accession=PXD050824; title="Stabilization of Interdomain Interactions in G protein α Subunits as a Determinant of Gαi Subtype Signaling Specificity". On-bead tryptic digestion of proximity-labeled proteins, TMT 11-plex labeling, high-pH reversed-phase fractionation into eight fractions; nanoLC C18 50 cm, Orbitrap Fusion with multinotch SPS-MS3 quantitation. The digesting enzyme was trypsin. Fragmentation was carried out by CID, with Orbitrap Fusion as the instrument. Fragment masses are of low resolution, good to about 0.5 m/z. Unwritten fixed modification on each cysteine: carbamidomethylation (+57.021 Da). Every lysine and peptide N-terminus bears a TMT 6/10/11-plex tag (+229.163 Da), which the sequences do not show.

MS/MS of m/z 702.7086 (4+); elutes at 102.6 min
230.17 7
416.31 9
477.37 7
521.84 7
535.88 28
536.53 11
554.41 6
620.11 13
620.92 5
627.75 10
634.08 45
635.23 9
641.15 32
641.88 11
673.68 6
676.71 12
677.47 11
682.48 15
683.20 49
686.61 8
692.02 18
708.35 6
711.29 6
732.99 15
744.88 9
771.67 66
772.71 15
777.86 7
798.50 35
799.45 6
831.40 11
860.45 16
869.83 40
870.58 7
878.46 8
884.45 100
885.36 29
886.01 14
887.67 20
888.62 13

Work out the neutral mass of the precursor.
Applying (m/z − 1.00728) × 4 yields 2806.805 Da.

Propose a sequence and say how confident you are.
SVPVTKPVPVTKPITVTK
Reliability: 0.99
Runners-up: none

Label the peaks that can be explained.
416.31: b2; 477.37: y2; 535.88: b6²⁺; 634.08: b8²⁺; 641.15: b12³⁺; 682.48: b9²⁺; 711.29: b14³⁺; 732.99: y14³⁺; 771.67: y10²⁺; 798.50: y16³⁺; 831.40: y17³⁺; 869.83: y12²⁺; 887.67: y6; 888.62: y6 13C

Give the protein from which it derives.
Zinc finger protein 512B (ZNF512B, Q96KM6), residues 263 to 280.